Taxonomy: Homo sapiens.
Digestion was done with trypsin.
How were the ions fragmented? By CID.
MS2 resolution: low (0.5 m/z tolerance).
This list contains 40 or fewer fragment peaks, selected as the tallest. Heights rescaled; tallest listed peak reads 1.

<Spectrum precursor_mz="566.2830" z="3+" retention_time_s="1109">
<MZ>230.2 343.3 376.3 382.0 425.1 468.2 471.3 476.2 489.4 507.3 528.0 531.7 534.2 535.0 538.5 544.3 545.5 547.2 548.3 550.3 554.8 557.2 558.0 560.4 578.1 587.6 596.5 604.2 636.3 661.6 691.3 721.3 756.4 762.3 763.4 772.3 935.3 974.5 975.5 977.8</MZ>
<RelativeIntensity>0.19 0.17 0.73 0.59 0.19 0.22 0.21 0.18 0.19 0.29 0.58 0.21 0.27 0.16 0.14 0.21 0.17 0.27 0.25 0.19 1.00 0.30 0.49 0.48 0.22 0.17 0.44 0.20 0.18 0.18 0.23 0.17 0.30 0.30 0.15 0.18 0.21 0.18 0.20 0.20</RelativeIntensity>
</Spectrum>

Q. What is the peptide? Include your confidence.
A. [TMT6plex]-FSNLASDEQDSVR
Chance of being right: 99%

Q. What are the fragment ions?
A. {"762.3": "b5", "547.2": "b8++", "691.3": "b4", "468.2": "y8++", "935.3": "y8", "604.2": "y5", "425.1": "b6++ or y7++", "476.2": "y4", "763.4": "b5 isotope"}